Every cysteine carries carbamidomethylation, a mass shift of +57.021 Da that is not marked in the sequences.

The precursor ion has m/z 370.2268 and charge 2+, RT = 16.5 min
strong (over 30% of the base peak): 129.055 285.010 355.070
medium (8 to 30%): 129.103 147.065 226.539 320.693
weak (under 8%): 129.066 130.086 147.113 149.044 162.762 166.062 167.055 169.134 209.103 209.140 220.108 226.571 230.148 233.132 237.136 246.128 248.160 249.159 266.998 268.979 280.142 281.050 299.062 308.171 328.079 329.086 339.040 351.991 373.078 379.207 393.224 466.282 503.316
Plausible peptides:
1) VHAALTK - probable
Calculated mass: 738.4388 Da; Matched intensity: 15%; Bonds covered: 6 of 6; Measured neutral mass: 738.439 Da; Peptide ends: one end was not made by the enzyme
Annotated peaks: [(147.113, "y1"), (248.160, "y2"), (503.316, "y5"), (320.693, "y6^2"), (237.136, "b2"), (308.171, "b3"), (379.207, "b4"), (129.103, "y1-H2O"), (130.086, "y1-NH3"), (230.148, "y2-H2O"), (209.140, "a2")]

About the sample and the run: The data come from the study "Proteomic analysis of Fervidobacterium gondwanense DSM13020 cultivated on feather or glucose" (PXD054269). Sample species: Fervidobacterium gondwanense DSM 13020. Conditions of this sample: strain: DSM 13020; genome: CP126501. The digestion used trypsin. Run on Orbitrap Exploris 480.